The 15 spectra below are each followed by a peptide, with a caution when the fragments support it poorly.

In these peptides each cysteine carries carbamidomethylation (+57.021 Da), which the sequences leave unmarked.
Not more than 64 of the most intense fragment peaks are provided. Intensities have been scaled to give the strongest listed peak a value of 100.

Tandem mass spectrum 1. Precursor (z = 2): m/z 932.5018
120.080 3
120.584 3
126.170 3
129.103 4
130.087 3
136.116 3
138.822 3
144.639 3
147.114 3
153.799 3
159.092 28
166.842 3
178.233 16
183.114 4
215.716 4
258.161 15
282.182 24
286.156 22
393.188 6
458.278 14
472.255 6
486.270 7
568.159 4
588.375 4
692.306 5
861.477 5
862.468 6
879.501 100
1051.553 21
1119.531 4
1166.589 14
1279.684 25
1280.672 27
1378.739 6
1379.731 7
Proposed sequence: LSVWVLDGDPGHTNLLK
Chance of being right: 0.90
Other contenders: none close
Peaks accounted for:
mz,ion
129.103,y1-H2O
130.087,y1-NH3
147.114,y1
159.092,immonium W
183.114,b2-H2O
258.161,internal VW-CO
282.182,b3-H2O
286.156,internal VW
393.188,internal PGHT
458.278,a4
472.255,internal SVWV
486.270,b4
588.375,y5
862.468,y8-NH3
879.501,y8
1051.553,y10
1166.589,y11
1279.684,y12
1378.739,y13
1379.731,y13+i

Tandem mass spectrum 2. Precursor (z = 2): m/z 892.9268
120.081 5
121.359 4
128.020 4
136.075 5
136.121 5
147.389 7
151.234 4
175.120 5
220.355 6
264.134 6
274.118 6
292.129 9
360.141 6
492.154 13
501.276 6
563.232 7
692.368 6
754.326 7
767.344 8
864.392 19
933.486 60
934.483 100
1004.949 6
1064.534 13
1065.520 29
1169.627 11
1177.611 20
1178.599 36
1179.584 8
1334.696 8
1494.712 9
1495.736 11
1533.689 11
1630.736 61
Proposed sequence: QYCGVLMPSTFPGATR
Chance of being right: 0.90
Other contenders: none close
Peaks accounted for:
mz,ion
120.081,immonium F
136.075,immonium Y
175.120,y1
264.134,a2
274.118,b2-H2O
292.129,b2
492.154,b4-NH3
501.276,y5
933.486,y9
1064.534,y10
1177.611,y11

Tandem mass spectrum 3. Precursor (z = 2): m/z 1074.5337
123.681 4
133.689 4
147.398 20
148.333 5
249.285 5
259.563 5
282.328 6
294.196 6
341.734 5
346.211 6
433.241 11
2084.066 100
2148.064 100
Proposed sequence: TNM(ox)EDDRVAILEAQLSQAK
Chance of being right: 0.60
Other contenders: none of these (prob. 0.40)
Peaks accounted for:
mz,ion
346.211,y3
433.241,y4
2148.064,precursor

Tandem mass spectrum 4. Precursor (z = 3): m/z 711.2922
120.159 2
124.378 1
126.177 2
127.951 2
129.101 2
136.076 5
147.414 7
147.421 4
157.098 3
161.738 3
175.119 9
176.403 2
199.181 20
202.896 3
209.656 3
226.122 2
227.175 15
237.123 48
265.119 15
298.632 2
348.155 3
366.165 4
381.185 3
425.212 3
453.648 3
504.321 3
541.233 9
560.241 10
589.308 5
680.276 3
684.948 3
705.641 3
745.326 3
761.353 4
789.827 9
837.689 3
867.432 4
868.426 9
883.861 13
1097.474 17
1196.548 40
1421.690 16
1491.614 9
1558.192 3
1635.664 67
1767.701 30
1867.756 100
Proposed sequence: TYTMGSGWEGEGDGDEERR
Chance of being right: 0.99
Other contenders: none close
Peaks accounted for:
mz,ion
136.076,immonium Y
175.119,y1
237.123,a2
265.119,b2
348.155,b3-H2O
366.165,b3
381.185,y6^2
560.241,y10^2
589.308,y4
680.276,b7-H2O
761.353,y6
789.827,y14^2
883.861,y16^2
1491.614,y13
1635.664,y15
1867.756,y17

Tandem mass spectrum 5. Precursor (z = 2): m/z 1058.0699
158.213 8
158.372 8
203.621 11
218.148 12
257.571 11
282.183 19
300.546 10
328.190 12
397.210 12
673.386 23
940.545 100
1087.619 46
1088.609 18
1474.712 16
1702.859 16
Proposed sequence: LSVLDLSDNAFGPIGVEGLAK
Chance of being right: 0.90
Other contenders: none close
Peaks accounted for:
mz,ion
218.148,y2
282.183,b3-H2O
673.386,y7
940.545,y10
1087.619,y11
1702.859,y17

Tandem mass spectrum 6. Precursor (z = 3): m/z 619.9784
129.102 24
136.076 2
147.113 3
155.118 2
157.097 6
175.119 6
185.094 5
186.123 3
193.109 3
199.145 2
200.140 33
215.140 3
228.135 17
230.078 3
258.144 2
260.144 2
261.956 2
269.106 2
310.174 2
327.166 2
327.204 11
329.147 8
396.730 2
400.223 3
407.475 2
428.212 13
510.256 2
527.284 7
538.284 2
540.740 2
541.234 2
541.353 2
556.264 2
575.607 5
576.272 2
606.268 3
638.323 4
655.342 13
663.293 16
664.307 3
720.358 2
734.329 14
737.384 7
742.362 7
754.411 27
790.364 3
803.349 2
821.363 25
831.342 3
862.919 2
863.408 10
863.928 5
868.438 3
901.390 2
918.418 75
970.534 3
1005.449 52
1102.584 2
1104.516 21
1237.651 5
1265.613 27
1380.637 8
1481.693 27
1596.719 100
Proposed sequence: NIVVDNVVSPSAGSNEEK
Chance of being right: 0.99
Other contenders: none close
Peaks accounted for:
mz,ion
129.102,y1-H2O
147.113,y1
157.097,internal SP-CO
185.094,internal SP
199.145,internal VV
200.140,a2
228.135,b2
230.078,internal DN
258.144,y2-H2O
310.174,b3-NH3
327.204,b3
329.147,internal VDN
400.223,internal NVVS
428.212,internal VVDN
606.268,y5
655.342,b6
663.293,y6
734.329,y7
737.384,b7-NH3
754.411,b7
803.349,y8-H2O
821.363,y8
863.928,y17-NH3^2
901.390,y9-NH3
918.418,y9
1005.449,y10
1104.516,y11

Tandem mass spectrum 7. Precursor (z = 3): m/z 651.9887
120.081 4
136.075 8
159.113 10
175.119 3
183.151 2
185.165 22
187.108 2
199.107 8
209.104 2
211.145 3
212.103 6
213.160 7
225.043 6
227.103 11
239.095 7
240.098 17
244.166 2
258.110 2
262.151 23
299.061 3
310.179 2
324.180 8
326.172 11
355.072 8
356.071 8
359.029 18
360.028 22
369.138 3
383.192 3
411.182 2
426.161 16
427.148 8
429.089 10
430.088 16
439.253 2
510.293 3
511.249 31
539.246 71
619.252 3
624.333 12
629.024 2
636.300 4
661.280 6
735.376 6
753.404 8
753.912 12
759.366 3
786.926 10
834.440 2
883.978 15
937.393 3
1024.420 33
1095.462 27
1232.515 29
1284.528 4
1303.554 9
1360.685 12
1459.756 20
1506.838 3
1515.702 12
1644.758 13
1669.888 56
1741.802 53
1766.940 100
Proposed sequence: LVPEVLAHASEFCYYR
Chance of being right: 0.99
Other contenders: none close
Peaks accounted for:
mz,ion
120.081,immonium F
136.075,immonium Y
175.119,y1
185.165,a2
213.160,b2
326.172,internal VPE
439.253,b4
510.293,internal PEVLA
661.280,y4
937.393,y6
1024.420,y7
1095.462,y8
1232.515,y9
1303.554,y10
1515.702,y12
1644.758,y13
1741.802,y14

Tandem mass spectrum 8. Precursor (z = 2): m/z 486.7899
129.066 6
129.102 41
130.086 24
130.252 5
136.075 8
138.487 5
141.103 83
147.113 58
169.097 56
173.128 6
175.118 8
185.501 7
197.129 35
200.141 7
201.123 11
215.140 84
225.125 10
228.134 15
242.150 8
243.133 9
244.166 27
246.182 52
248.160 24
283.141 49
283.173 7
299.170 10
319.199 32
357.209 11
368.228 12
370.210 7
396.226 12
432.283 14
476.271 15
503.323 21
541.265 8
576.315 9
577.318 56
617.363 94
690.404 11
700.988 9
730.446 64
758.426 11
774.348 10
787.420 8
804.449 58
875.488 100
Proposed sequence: EIINALATK
Chance of being right: 0.99
Other contenders: none close
Peaks accounted for:
mz,ion
129.102,y1-H2O
130.086,y1-NH3
147.113,y1
215.140,a2
225.125,b2-H2O
243.133,b2
248.160,y2
299.170,internal INA
319.199,y3
357.209,y7-NH3^2
370.210,internal NALA
432.283,y4
503.323,y5
617.363,y6
730.446,y7

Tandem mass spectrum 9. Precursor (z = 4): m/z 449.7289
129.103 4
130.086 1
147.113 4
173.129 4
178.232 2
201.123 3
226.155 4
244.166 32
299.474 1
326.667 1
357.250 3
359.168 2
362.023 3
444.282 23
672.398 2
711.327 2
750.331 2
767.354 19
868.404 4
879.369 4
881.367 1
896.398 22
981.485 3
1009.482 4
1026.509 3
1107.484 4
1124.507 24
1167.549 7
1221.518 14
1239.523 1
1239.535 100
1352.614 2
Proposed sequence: SRDRHDEIDDISLPK
Chance of being right: 0.99
Other contenders: none close
Peaks accounted for:
mz,ion
129.103,y1-H2O
130.086,y1-NH3
147.113,y1
173.129,internal IS-CO
201.123,internal IS
226.155,y2-H2O
244.166,y2
299.474,b7^3
326.667,b5^2
357.250,y3
359.168,b3
444.282,y4
672.398,y6
711.327,b12-H2O^2
750.331,b6-NH3
767.354,b6
868.404,a7
879.369,b7-NH3
896.398,b7
981.485,a8
1009.482,b8
1107.484,b9-NH3
1124.507,b9
1221.518,b10-H2O
1239.535,b10
1352.614,b11

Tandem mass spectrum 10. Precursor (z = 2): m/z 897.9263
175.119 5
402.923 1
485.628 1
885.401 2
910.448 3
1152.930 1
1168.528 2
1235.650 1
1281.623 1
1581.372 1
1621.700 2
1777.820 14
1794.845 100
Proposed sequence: NRENLEEFLLSCDR
Chance of being right: 0.90
Other contenders: none close
Peaks accounted for:
mz,ion
175.119,y1
885.401,b7
910.448,y7
1168.528,y9
1281.623,y10
1794.845,precursor

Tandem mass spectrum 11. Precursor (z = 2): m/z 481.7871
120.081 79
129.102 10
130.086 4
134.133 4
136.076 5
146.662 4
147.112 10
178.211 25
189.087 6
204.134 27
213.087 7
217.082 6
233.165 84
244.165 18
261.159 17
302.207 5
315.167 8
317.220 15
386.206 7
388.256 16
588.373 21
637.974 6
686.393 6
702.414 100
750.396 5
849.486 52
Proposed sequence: LFNSLALGK
Chance of being right: 0.99
Other contenders: none close
Peaks accounted for:
mz,ion
120.081,immonium F
129.102,y1-H2O
130.086,y1-NH3
147.112,y1
204.134,y2
233.165,a2
261.159,b2
315.167,internal NSL
317.220,y3
386.206,internal NSLA
388.256,y4
588.373,y6
702.414,y7
849.486,y8

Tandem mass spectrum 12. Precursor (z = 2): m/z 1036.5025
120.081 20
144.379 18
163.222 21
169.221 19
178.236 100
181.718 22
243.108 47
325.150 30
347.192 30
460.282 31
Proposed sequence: QNVFDDFQAAAEYLIAEK
Chance of being right: 0.60
Other contenders: none of these (prob. 0.40)
Peaks accounted for:
mz,ion
120.081,immonium F
243.108,b2
325.150,b3-NH3
347.192,y3
460.282,y4

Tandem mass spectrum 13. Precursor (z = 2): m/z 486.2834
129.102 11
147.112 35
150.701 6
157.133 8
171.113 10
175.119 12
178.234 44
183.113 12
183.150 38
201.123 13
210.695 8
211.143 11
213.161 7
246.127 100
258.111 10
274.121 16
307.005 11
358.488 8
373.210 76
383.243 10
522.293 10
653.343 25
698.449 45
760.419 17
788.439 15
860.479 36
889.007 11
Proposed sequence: CIIVLPEK
Chance of being right: 0.70
Other contenders: none of these (prob. 0.30)
Peaks accounted for:
mz,ion
129.102,y1-H2O
147.112,y1
183.150,internal LP-CO
211.143,internal LP
213.161,internal IV
246.127,a2
274.121,b2
373.210,y3
698.449,y6

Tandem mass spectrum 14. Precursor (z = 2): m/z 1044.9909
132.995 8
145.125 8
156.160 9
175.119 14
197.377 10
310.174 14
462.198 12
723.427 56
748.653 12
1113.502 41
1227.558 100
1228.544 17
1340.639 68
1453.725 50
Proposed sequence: TGNSFELLNCDDHANILR
Chance of being right: 0.90
Other contenders: none close
Peaks accounted for:
mz,ion
175.119,y1
723.427,y6
1113.502,y9
1227.558,y10
1340.639,y11
1453.725,y12

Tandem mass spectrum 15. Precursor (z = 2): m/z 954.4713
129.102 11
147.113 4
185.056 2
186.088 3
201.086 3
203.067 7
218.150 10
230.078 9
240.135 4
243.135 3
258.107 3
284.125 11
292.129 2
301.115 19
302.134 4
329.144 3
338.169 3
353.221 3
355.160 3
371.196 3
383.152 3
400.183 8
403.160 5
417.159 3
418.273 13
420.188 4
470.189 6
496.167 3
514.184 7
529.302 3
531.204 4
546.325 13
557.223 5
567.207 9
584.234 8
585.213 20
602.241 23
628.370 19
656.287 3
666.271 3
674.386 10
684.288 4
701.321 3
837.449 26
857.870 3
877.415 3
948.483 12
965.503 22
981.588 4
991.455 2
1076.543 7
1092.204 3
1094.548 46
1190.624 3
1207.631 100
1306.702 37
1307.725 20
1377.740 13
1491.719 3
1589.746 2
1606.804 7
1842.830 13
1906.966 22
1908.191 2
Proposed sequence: DSVDNAVLEQYQQSIAK
Chance of being right: 0.99
Other contenders: none close
Peaks accounted for:
mz,ion
129.102,y1-H2O
147.113,y1
185.056,b2-H2O
186.088,internal NA
203.067,b2
218.150,y2
230.078,internal DN
243.135,internal LE
258.107,internal EQ
284.125,b3-H2O
292.129,internal QY
301.115,internal DNA
302.134,b3
329.144,internal VDN
371.196,internal LEQ
400.183,internal VDNA
417.159,b4
420.188,internal QYQ
514.184,b5-NH3
529.302,y5-NH3
531.204,b5
546.325,y5
584.234,b6-H2O
585.213,b6-NH3
602.241,b6
674.386,y6
684.288,b7-NH3
837.449,y7
948.483,y8-NH3
965.503,y8
1076.543,y9-H2O
1094.548,y9
1207.631,y10
1306.702,y11
1377.740,y12
1606.804,y14

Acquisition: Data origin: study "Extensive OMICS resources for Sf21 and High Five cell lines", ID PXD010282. The study's record names Spodoptera frugiperda and Trichoplusia ni. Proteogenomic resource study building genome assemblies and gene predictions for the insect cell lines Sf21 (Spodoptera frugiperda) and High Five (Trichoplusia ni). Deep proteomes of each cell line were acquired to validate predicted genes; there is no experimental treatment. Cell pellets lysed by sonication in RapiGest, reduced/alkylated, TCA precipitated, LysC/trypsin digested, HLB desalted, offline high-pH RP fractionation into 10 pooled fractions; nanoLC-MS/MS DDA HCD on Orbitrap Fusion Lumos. Protease used: trypsin. These are deconvoluted peaks, so an ion of higher charge, the precursor included, can appear at its 1+ m/z.